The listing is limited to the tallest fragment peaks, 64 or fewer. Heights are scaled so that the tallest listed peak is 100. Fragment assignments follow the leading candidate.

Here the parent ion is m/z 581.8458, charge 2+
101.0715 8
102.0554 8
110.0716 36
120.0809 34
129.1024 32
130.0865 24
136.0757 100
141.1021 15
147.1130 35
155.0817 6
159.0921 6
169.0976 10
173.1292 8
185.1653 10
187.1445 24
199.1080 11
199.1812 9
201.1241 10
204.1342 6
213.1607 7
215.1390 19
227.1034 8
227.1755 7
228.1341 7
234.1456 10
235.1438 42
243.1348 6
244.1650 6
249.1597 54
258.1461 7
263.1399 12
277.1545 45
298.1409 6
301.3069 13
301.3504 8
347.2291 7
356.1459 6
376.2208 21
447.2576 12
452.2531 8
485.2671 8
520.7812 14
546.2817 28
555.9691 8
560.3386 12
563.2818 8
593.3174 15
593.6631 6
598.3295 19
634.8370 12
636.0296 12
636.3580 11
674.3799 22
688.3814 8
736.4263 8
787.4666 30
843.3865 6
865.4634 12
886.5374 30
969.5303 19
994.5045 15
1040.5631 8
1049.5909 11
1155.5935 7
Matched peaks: 147.1130 = y(1) +K, 447.2576 = y(4) +ATQ, 560.3386 = y(5) +I, 674.3799 = y(6) +N, 886.5374 = y(8) +VI, 1049.5909 = y(9) +Y, 277.1545 = b(2) +IY, 376.2208 = b(3) +V, 787.4666 = b(7), 129.1024 = y(1)-H2O, 130.0865 = y(1)-NH3, 258.1461 = y(2)-NH3, 249.1597 = a(2), 101.0715 = imm(Q), 136.0757 = imm(Y)
Best hit: IYVINIATQK 99%
Molecular formula: C54H91N13O15; Precursor mass error: +1.1 ppm; Share of listed intensity explained: 43%; Backbone bonds with an ion: 8 of 9; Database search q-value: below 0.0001; Protein match: Protein piccolo (Pclo, Q9QYX7); Protein's organism: Mus musculus; Measured neutral mass: 1161.677 Da; Residues the ladder does not order: T8-Q9

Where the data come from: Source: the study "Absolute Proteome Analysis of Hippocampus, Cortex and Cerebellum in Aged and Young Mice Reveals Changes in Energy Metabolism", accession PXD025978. The sample is from Mus musculus. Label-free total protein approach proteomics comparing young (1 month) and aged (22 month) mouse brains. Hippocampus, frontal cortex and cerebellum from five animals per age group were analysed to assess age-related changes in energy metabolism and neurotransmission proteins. The sample: strain: C57BL/10J; extract: SDS lysate, MED FASP LysC and trypsin digest. Proteolytic enzyme: trypsin. The instrument was Q Exactive HF, and the fragmentation method was HCD.